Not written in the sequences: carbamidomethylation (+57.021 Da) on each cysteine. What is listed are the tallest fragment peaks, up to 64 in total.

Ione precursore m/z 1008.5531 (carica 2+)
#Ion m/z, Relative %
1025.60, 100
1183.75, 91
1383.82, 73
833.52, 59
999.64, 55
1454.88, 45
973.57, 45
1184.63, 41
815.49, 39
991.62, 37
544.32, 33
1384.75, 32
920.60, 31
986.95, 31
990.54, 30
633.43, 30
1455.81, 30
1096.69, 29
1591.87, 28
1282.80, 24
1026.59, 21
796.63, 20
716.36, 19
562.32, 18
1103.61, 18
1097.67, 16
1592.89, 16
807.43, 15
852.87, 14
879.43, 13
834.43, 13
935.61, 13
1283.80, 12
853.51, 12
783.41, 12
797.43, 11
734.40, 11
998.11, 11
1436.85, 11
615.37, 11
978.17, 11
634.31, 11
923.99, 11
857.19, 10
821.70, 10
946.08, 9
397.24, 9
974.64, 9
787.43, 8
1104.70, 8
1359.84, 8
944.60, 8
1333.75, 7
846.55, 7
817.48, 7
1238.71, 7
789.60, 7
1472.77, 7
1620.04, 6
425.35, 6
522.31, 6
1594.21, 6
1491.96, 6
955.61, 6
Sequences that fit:
#1 TPILHATVSAPASMIEHLK | firm
Modifications: none
Formula: C90H150N24O26S
Calculated mass: 2015.0874 Da
Precursor mass error: +2.1 ppm
Matched intensity: 78%
Bonds covered: 9 of 18
Protein match: Valine--tRNA ligase (valS, A0A9X5LTV8)
Protein positions: 808-826
Organism: Cutibacterium granulosum
Precursor neutral mass: 2015.092 Da
Order taken from the database: T1-L4, P11-E16, H17-L18
Interpreted peaks: 397.24 (y3), 425.35 (b4), 544.32 (b5-H2O), 562.32 (b5), 615.37 (b6-H2O), 633.43 (b6), 634.31 (b6 isotope), 716.36 (b7-H2O), 734.40 (b7), 796.63 (y15^2+), 815.49 (b8-H2O), 833.52 (b8), 834.43 (b8 isotope), 920.60 (b9), 935.61 (b18^2+), 973.57 (b10-H2O), 974.64 (b10-H2O isotope), 991.62 (b10), 999.64 (parent-H2O^2+), 1025.60 (y9), 1026.59 (y9 isotope), 1096.69 (y10), 1097.67 (y10 isotope), 1183.75 (y11), 1184.63 (y11 isotope), 1282.80 (y12), 1283.80 (y12 isotope), 1359.84 (b14-H2O), 1383.82 (y13), 1384.75 (y13 isotope), 1436.85 (y14-H2O), 1454.88 (y14), 1455.81 (y14 isotope), 1472.77 (b15-H2O), 1591.87 (y15), 1592.89 (y15 isotope), 1620.04 (b16)

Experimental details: The sample comes from Cutibacterium granulosum DSM 20700. Protease used: trypsin. These are CID spectra acquired on Orbitrap Fusion Lumos. Expect fragment mass errors of up to 0.5 m/z.